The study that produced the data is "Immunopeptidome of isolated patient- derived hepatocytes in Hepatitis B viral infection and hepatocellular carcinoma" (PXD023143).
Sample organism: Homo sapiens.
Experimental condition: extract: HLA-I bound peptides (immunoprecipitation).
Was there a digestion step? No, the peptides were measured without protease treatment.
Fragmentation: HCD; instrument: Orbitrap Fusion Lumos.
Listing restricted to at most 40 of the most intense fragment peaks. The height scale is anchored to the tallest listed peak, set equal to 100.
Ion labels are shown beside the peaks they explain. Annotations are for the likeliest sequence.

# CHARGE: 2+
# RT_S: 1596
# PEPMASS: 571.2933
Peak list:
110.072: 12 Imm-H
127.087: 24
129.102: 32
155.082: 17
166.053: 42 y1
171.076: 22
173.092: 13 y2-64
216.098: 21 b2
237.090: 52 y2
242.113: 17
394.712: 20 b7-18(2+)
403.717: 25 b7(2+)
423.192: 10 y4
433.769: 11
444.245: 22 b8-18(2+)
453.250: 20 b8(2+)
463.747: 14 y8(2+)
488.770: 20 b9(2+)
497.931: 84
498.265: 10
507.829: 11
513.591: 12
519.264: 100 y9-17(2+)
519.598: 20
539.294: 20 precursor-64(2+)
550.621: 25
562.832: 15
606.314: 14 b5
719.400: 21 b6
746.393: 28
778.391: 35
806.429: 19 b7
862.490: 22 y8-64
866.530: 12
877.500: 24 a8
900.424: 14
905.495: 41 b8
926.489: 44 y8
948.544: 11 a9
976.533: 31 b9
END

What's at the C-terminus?
Methionine [M].

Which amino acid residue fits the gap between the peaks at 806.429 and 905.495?
The spacing of 99.066 matches valine (V), whose residue mass is 99.068.

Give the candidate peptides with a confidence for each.
SQPRHISVAM[+15.9949] - 99%

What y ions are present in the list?
y1, y2, y4 and y8.